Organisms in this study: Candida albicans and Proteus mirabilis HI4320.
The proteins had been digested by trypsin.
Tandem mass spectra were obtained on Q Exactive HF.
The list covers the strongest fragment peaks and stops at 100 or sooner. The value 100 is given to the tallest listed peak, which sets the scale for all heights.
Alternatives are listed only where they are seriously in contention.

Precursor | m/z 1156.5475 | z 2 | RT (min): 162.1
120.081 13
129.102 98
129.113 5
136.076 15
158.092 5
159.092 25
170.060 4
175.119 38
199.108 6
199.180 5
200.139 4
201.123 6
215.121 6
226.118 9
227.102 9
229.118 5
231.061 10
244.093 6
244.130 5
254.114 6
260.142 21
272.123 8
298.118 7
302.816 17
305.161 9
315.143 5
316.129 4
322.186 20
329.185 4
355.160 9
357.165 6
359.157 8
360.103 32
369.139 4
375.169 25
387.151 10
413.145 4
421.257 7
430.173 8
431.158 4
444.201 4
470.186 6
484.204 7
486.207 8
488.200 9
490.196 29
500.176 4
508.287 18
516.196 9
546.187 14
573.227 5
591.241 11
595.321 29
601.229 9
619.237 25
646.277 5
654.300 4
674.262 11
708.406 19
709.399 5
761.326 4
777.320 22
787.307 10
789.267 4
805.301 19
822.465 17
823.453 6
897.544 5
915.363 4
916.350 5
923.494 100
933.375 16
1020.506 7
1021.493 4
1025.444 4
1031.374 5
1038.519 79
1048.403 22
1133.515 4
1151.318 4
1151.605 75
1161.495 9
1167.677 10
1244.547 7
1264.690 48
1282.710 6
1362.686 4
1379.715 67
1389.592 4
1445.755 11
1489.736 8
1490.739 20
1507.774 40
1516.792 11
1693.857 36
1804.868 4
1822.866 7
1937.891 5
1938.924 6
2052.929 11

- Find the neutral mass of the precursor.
  Result 2311.080 Da; calc: (m/z − 1.00728) × 2.

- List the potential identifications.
  #1 MKDDEWQDIIDTNLSSVFR | 99%

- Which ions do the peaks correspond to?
  * 175.119 = y1
* 322.186 = y2
* 421.257 = y3
* 508.287 = y4
* 595.321 = y5
* 708.406 = y6
* 923.494 = y8
* 1038.519 = y9
* 1151.605 = y10
* 1264.690 = y11
* 1379.715 = y12
* 1507.774 = y13
* 1693.857 = y14
* 2052.929 = y17
* 260.142 = b2
* 375.169 = b3
* 490.196 = b4
* 619.237 = b5
* 933.375 = b7
* 1048.403 = b8
* 1161.495 = b9
* 1389.592 = b11
* 158.092 = y1-NH3
* 305.161 = y2-NH3
* 1020.506 = y9-H2O
* 1021.493 = y9-NH3
* 1362.686 = y12-NH3
* 1490.739 = y13-NH3
* 1804.868 = y15-H2O
* 601.229 = b5-H2O
* 787.307 = b6-H2O
* 915.363 = b7-H2O
* 916.350 = b7-NH3
* 1031.374 = b8-NH3
* 591.241 = a5
* 201.123 = internal-LS
* 229.118 = internal-DI
* 231.061 = internal-DD
* 244.093 = internal-QD
* 244.130 = internal-KD
* 298.118 = internal-EW-H2O
* 315.143 = internal-WQ
* 316.129 = internal-EW
* 359.157 = internal-KDD
* 360.103 = internal-DDE
* 413.145 = internal-DEW-H2O
* 430.173 = internal-WQD
* 431.158 = internal-DEW
* 488.200 = internal-KDDE
* 546.187 = internal-DDEW
* 120.081 = immonium F
* 129.113 = immonium R
* 159.092 = immonium W

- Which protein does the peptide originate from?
  3-oxoacyl-[acyl-carrier-protein] reductase (fabG, B4ETC9, Proteus mirabilis), residues 98 to 116.

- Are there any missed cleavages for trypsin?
  Cleavage did not occur after K2; the total is 1.